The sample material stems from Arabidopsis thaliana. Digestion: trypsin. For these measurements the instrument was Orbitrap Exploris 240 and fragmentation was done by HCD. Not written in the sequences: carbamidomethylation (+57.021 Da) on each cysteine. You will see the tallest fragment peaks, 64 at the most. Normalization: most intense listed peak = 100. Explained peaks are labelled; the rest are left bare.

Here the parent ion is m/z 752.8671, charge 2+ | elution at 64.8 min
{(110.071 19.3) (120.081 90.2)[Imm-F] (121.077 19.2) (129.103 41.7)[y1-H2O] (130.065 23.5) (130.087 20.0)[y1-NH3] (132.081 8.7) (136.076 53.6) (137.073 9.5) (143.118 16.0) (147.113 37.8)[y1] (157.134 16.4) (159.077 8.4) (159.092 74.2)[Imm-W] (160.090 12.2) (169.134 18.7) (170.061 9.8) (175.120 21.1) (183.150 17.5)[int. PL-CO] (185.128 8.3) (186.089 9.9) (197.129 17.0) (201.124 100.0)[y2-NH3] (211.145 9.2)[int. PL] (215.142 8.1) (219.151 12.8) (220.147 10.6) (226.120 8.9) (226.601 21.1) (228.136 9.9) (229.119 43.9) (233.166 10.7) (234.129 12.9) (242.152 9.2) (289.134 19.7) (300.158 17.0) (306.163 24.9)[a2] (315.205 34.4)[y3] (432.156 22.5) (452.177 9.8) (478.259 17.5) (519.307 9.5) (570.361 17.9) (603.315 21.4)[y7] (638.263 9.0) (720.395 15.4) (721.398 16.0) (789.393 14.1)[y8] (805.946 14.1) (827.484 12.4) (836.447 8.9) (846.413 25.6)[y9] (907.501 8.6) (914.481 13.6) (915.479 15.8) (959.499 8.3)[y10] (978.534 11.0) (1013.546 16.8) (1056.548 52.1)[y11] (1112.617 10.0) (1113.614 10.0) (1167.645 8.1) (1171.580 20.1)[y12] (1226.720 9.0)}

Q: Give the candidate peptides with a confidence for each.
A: WFDPLGWGSGSPAK - 99%